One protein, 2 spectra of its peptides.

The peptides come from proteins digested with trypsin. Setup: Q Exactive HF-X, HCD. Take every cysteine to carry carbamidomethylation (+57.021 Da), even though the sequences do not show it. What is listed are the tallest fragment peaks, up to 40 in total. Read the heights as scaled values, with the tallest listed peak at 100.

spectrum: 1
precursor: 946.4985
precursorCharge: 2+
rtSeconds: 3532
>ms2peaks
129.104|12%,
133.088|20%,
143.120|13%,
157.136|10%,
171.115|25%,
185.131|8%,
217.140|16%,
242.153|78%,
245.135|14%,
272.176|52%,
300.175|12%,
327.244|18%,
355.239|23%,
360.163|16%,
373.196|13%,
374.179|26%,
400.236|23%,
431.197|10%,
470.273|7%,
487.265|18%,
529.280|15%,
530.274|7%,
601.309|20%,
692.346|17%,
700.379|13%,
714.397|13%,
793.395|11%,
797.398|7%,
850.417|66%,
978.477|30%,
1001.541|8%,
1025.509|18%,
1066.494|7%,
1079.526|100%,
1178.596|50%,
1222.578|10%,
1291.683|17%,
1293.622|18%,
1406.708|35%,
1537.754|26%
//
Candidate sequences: {"GIAIMDLVTQGTYEQPR": "confident, 99%"}
Peak identities: 272.176 -> y(2), 400.236 -> y(3), 529.280 -> y(4), 692.346 -> y(5), 793.395 -> y(6), 850.417 -> y(7), 978.477 -> y(8), 1079.526 -> y(9), 1178.596 -> y(10), 1291.683 -> y(11), 1406.708 -> y(12), 1537.754 -> y(13), 171.115 -> b(2), 242.153 -> b(3), 355.239 -> b(4), 601.309 -> b(6), 714.397 -> b(7), 143.120 -> a(2), 327.244 -> a(4), 157.136 -> IA-CO internal, 185.131 -> IA internal, 360.163 -> IMD internal
Further peaks fit a co-eluting peptide: MIELIASDMDGTLLNEK [z=2] - 245.135 -> b(2), 374.179 -> b(3), 487.265 -> b(4), 1222.578 -> y(11), 1293.622 -> y(12)

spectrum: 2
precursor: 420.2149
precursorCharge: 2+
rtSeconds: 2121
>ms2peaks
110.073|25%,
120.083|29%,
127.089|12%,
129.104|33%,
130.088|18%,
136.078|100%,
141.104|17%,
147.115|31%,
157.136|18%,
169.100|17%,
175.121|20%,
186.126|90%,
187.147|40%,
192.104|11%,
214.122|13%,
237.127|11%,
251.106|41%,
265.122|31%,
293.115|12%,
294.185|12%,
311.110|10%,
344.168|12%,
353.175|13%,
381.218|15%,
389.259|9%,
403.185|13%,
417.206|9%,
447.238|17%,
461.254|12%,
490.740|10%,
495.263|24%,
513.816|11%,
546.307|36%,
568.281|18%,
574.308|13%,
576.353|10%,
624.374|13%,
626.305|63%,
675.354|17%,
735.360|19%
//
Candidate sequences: {"NVMNSFK": "confident, 99%"}
Peak identities: 147.115 -> y(1), 294.185 -> y(2), 381.218 -> y(3), 495.263 -> y(4), 626.305 -> y(5), 214.122 -> b(2), 129.104 -> y(1)-H2O, 130.088 -> y(1)-NH3, 186.126 -> a(2), 120.083 -> imm(F)

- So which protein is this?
  6-phospho-beta-glucosidase (CKN69_04130, A0A7Z8D2D8, Carnobacterium divergens).

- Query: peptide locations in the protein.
  GIAIMDLVTQGTYEQPR (27-43), NVMNSFK (252-258).

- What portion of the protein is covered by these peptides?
  24 of 473 residues, which is 5%.